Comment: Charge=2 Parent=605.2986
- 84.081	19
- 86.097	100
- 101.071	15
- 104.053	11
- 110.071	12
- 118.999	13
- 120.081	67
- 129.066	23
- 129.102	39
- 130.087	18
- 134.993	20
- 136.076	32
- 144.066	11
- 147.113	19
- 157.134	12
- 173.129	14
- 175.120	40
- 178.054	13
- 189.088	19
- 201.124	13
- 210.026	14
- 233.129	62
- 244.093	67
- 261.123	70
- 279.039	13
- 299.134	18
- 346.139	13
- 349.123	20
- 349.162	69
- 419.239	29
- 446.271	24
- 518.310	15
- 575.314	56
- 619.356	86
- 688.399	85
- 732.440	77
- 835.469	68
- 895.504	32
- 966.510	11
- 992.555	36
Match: GADMFIESLAR, 0.99
Modified residues: none | Error: -2.7 ppm | Share of listed intensity explained: 43% | Cleavages seen: 7 of 10 | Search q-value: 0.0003 | Protein: Glycogen [starch] synthase isoform 1 (GSY1, P23337) | Protein positions: 327-337
Labelled peaks:
- 84.081	19 ?
- 86.097	100 immonium L/I
- 101.071	15 a_2
- 104.053	11 immonium M
- 110.071	12 ?
- 118.999	13 ?
- 120.081	67 immonium F
- 129.066	23 b_2
- 129.102	39 ?
- 130.087	18 ?
- 134.993	20 ?
- 136.076	32 ?
- 144.066	11 ?
- 147.113	19 ?
- 157.134	12 ?
- 173.129	14 internal-SL-CO
- 175.120	40 y_1
- 178.054	13 ?
- 189.088	19 ?
- 201.124	13 internal-SL
- 210.026	14 ?
- 233.129	62 ?
- 244.093	67 b_3
- 261.123	70 ?
- 279.039	13 ?
- 299.134	18 ?
- 346.139	13 ?
- 349.123	20 ?
- 349.162	69 ?
- 419.239	29 ?
- 446.271	24 y_4
- 518.310	15 ?
- 575.314	56 y_5
- 619.356	86 ?
- 688.399	85 y_6
- 732.440	77 ?
- 835.469	68 y_7
- 895.504	32 ?
- 966.510	11 y_8
- 992.555	36 ?

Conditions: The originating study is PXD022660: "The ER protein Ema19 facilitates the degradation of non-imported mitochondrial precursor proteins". The study covers Chlamydomonas reinhardtii and Saccharomyces cerevisiae. Digestion enzyme: trypsin. Acquisition instrument: Q Exactive HF. Charge deconvolution was applied to those fragments whose charge was readable.